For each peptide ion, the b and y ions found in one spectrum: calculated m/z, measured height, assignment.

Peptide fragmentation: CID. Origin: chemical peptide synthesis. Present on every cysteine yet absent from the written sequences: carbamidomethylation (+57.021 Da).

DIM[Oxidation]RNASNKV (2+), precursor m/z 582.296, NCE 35
pk 229.1183 9 b2
pk 246.1812 12 y2
pk 359.1711 2 b6++
pk 360.2242 6 y3
pk 376.1537 6 b3
pk 447.2562 10 y4
pk 459.7085 5 b8++
pk 468.2400 18 y8++
pk 518.2933 7 y5
pk 523.7560 27 b9++
pk 524.7820 100 y9++
pk 532.2548 14 b4
pk 632.3362 5 y6
pk 646.2977 14 b5
pk 717.3348 61 b6
pk 788.4373 9 y7
pk 804.3669 48 b7
pk 918.4098 87 b8
pk 935.4727 7 y8
pk 1046.5048 5 b9
pk 1048.5568 1 y9

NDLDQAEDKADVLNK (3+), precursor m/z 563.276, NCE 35
pk 230.0771 11 b2
pk 237.1577 1 y4++
pk 261.1557 1 y2
pk 294.6712 1 y5++
pk 330.1898 1 y6++
pk 343.1612 10 b3
pk 374.2398 3 y3
pk 394.2372 2 y7++
pk 451.7507 6 y8++
pk 458.1881 2 b4
pk 473.3082 3 y4
pk 515.2278 1 b9++
pk 516.2720 4 y9++
pk 550.7463 2 b10++
pk 551.7906 23 y10++
pk 586.2467 1 b5
pk 588.3351 4 y5
pk 608.2598 2 b11++
pk 615.8199 11 y11++
pk 657.2839 1 b6
pk 659.3723 2 y6
pk 673.3333 64 y12++
pk 714.3361 1 b13++
pk 729.8754 100 y13++
pk 771.3575 1 b14++
pk 786.3264 1 b7
pk 787.3889 14 y14++
pk 787.4672 14 y7
pk 901.3534 1 b8
pk 902.4942 1 y8
pk 1029.4484 1 b9
pk 1031.5367 1 y9
pk 1100.4855 1 b10
pk 1102.5739 1 y10
pk 1215.5125 1 b11
pk 1314.5808 1 b12
pk 1427.6649 1 b13

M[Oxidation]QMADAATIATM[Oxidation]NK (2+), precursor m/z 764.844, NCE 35
pk 261.1557 22 y2
pk 276.1013 33 b2
pk 407.1417 32 b3
pk 408.1911 47 y3
pk 433.2260 8 y8++
pk 478.1789 23 b4
pk 509.2388 40 y4
pk 526.2581 6 y10++
pk 580.2759 100 y5
pk 593.2058 27 b5
pk 627.2969 6 y12++
pk 664.2429 32 b6
pk 691.3262 23 y13++
pk 693.3600 40 y6
pk 735.2800 31 b7
pk 794.4077 48 y7
pk 836.3277 15 b8
pk 865.4448 40 y8
pk 936.4819 29 y9
pk 949.4117 30 b9
pk 1020.4489 21 b10
pk 1051.5088 48 y10
pk 1121.4966 5 b11
pk 1122.5459 72 y11
pk 1253.5864 66 y12
pk 1268.5320 10 b12
pk 1381.6450 5 y13
pk 1382.5748 9 b13

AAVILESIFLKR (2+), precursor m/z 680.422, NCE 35
pk 242.1499 23 b3
pk 303.2139 7 y2
pk 355.2340 22 b4
pk 382.2449 2 y6++
pk 416.2980 12 y3
pk 446.7662 2 y7++
pk 468.3181 10 b5
pk 503.3082 22 y8++
pk 559.8502 72 y9++
pk 563.3664 38 y4
pk 593.3657 1 b11++
pk 597.3607 9 b6
pk 609.3845 50 y10++
pk 644.9030 10 y11++
pk 676.4504 4 y5
pk 684.3926 2 b7
pk 763.4825 71 y6
pk 797.4767 4 b8
pk 892.5251 100 y7
pk 944.5452 6 b9
pk 1005.6091 90 y8
pk 1057.6292 5 b10
pk 1118.6932 26 y9
pk 1185.7241 3 b11
pk 1217.7616 2 y10
pk 1288.7987 1 y11

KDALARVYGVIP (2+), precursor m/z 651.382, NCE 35
pk 229.1547 1 y2
pk 244.1292 1 b2
pk 315.1663 1 b3
pk 328.1979 1 b6++
pk 328.2231 1 y3
pk 385.2445 1 y4
pk 402.2423 1 y7++
pk 428.2504 1 b4
pk 459.2638 1 b8++
pk 487.7745 1 b9++
pk 494.3029 1 y9++
pk 499.2875 1 b5
pk 529.8215 1 y10++
pk 537.3087 10 b10++
pk 548.3079 1 y5
pk 587.3350 1 y11++
pk 593.8508 100 b11++
pk 655.3886 1 b6
pk 754.4570 1 b7
pk 803.4774 1 y7
pk 874.5145 1 y8
pk 917.5203 1 b8
pk 974.5418 1 b9
pk 987.5986 1 y9
pk 1058.6357 2 y10
pk 1073.6102 6 b10
pk 1173.6626 2 y11
pk 1186.6942 3 b11

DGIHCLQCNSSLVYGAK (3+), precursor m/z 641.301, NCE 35
pk 212.1030 1 b4++
pk 218.1499 1 y2
pk 219.6210 1 y4++
pk 269.1552 1 y5++
pk 275.1714 16 y3
pk 286.1397 1 b3
pk 325.6972 4 y6++
pk 348.6603 7 b6++
pk 369.2133 4 y7++
pk 412.6896 37 b7++
pk 412.7292 37 y8++
pk 423.1987 6 b4
pk 438.2347 43 y4
pk 469.7507 7 y9++
pk 492.7049 49 b8++
pk 537.3031 43 y5
pk 549.7264 78 b9++
pk 549.7661 78 y10++
pk 593.2424 100 b10++
pk 613.7953 48 y11++
pk 650.3872 37 y6
pk 670.3373 8 y12++
pk 693.3005 14 b12++
pk 696.3134 25 b6
pk 737.4192 70 y7
pk 742.8347 28 b13++
pk 750.3527 13 y13++
pk 818.8821 7 y14++
pk 824.3663 98 b14++
pk 824.3719 98 b7
pk 824.4512 98 y8
pk 852.8771 14 b15++
pk 938.4942 26 y9
pk 984.4026 9 b8
pk 1098.4456 19 b9
pk 1098.5248 19 y10
pk 1385.5936 1 b12

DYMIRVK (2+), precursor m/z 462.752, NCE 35
pk 147.1128 3 y1
pk 246.1812 3 y2
pk 258.1868 1 y4++
pk 279.0975 27 b2
pk 323.7071 15 y5++
pk 340.1653 1 b5++
pk 402.2823 19 y3
pk 405.2387 100 y6++
pk 410.1380 11 b3
pk 515.3664 46 y4
pk 523.2221 1 b4
pk 646.4069 75 y5
pk 679.3232 6 b5
pk 778.3916 11 b6
pk 809.4702 1 y6

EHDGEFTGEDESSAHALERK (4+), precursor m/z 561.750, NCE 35
pk 191.5715 1 b3++
pk 206.1308 1 y5+++
pk 251.8170 1 y6+++
pk 267.1088 2 b2
pk 273.1739 1 y4++
pk 275.4961 1 y7+++
pk 303.2139 2 y2
pk 304.5068 1 y8+++
pk 308.6925 1 y5++
pk 333.5174 1 y9+++
pk 358.1377 2 b6++
pk 376.5316 5 y10+++
pk 382.1357 1 b3
pk 408.6616 16 b7++
pk 412.7405 3 y7++
pk 414.8740 6 y11+++
pk 432.2565 2 y3
pk 437.1723 4 b8++
pk 439.1572 2 b4
pk 456.2565 8 y8++
pk 476.8953 34 y13+++
pk 499.7725 18 y9++
pk 501.6936 12 b9++
pk 543.5414 9 b15+++
pk 545.3406 3 y4
pk 559.2071 1 b10++
pk 564.2938 1 y10++
pk 567.2204 1 b16+++
pk 568.1998 3 b5
pk 602.6149 1 y16+++
pk 604.9151 1 b17+++
pk 616.3777 2 y5
pk 621.6220 33 y17+++
pk 621.8073 33 y11++
pk 623.7284 5 b11++
pk 659.9644 5 y18+++
pk 667.2444 1 b12++
pk 686.3286 28 y12++
pk 699.9630 3 b19+++
pk 714.8393 100 y13++
pk 715.2682 100 b6
pk 746.2789 1 b14++
pk 753.4366 1 y6
pk 765.3632 20 y14++
pk 816.3159 8 b7
pk 824.4737 1 y7
pk 838.8973 1 y15++
pk 850.3270 1 b16++
pk 873.3373 2 b8
pk 903.4186 1 y16++
pk 911.5057 1 y8
pk 971.3903 1 b18++
pk 989.4429 1 y18++
pk 998.5378 1 y9
pk 1002.3799 1 b9
pk 1117.4069 1 b10

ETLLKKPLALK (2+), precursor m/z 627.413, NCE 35
pk 231.0975 5 b2
pk 260.1969 11 y2
pk 271.1891 1 y5++
pk 293.1840 1 b5++
pk 331.2340 7 y3
pk 335.2365 1 y6++
pk 344.1816 20 b3
pk 357.2314 1 b6++
pk 399.2840 7 y7++
pk 405.7578 1 b7++
pk 444.3181 3 y4
pk 455.8260 16 y8++
pk 457.2657 13 b4
pk 462.2999 1 b8++
pk 497.8184 4 b9++
pk 512.3680 46 y9++
pk 541.3708 62 y5
pk 554.3604 29 b10++
pk 562.8919 100 y10++
pk 585.3607 5 b5
pk 669.4658 88 y6
pk 713.4556 11 b6
pk 797.5607 82 y7
pk 810.5084 2 b7
pk 910.6448 39 y8
pk 923.5924 4 b8
pk 994.6295 15 b9
pk 1023.7289 9 y9
pk 1107.7136 26 b10
pk 1124.7765 3 y10